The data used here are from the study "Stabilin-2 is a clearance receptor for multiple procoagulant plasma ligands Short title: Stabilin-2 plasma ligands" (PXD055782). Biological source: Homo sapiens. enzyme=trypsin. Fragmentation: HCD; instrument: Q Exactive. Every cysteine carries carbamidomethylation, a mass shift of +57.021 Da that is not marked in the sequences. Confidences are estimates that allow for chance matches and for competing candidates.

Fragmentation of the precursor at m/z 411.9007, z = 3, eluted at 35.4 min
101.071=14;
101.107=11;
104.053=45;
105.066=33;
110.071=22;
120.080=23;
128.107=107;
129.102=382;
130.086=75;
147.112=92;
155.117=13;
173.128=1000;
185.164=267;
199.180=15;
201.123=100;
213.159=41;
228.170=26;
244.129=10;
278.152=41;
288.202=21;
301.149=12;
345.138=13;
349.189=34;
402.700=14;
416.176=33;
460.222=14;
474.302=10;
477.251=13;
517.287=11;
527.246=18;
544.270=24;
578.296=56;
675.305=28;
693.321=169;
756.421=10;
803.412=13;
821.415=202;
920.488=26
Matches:
  SILVKDTQAMK 99%
Matched intensity: 90% | Backbone bonds with an ion: 9 of 10 | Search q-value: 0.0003 | Taxon: Homo sapiens | Neutral mass: 1232.680 Da | Order not fixed by the main ion series: S1-I2
Peak annotations:
ion	m/z
imm Q	101.071
imm K	101.107
imm M	104.053
y1-H2O	129.102
y1-NH3	130.086
y1	147.112
a2	173.128
internal-LV-CO	185.164
b2	201.123
internal-LV	213.159
internal-VK	228.170
internal-KD	244.129
y2	278.152
internal-TQA	301.149
internal-DTQ	345.138
y3	349.189
y7-NH3^2+	402.700
internal-DTQA	416.176
y4-NH3	460.222
y4	477.251
y9^2+	517.287
y5	578.296
y6-H2O	675.305
y6	693.321
y7-H2O	803.412
y7	821.415
y8	920.488